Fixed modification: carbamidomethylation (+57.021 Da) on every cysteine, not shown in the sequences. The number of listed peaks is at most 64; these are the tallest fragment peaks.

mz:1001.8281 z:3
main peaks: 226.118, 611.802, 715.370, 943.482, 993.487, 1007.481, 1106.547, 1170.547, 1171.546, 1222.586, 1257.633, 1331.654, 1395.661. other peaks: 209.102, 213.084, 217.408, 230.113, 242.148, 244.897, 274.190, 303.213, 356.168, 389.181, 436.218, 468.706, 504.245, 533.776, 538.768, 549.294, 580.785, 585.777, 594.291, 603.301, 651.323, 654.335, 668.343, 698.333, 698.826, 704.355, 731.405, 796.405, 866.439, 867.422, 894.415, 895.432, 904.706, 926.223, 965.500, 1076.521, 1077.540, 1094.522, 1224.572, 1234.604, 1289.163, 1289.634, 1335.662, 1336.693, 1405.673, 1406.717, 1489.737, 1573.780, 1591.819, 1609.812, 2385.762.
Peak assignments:
- y12-CH4SO, 1331.654
- y12, 1395.661
- y9, 1007.481
- y9-CH4SO, 943.482
- b10, 993.487
- b12, 1222.586
- int. PQ, 226.118
- y10-CH4SO, 1106.547
- y10 isotope, 1171.546
- y10, 1170.547
- b12++, 611.802
- y7-CH4SO, 731.405
- int. PQY, 389.181
- b13, 1335.662
- b16-NH3++, 796.405
- b14, 1406.717
- b15-H2O, 1489.737
- y12++, 698.333
- b11-H2O, 1076.521
- b9, 894.415
- y11-CH4SO, 1234.604
- a10, 965.500
- b11, 1094.522
- b11-H2O++, 538.768
- y10++, 585.777
- y5, 549.294
- int. TQ, 230.113
- y4, 436.218
- b7, 651.323
- y9++, 504.245
- b6, 594.291
- b13++, 668.343
- int. LQ, 242.148
Best hit: GTLQGHGGWVTQIATTPQYPDM(ox)VLSSSR
ID confidence: strong
Mods: oxidation on M22 | Chemical formula: C130H203N37O43S | Calculated mass: 3002.4556 Da | Mass error: +2.3 ppm | Bond coverage: 13 of 27 | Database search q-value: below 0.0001 | Neutral mass: 3002.462 Da

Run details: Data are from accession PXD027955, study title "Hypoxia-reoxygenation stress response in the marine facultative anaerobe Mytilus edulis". Source species: Mytilus edulis. The protease here was trypsin. Instrument for these spectra: Q Exactive.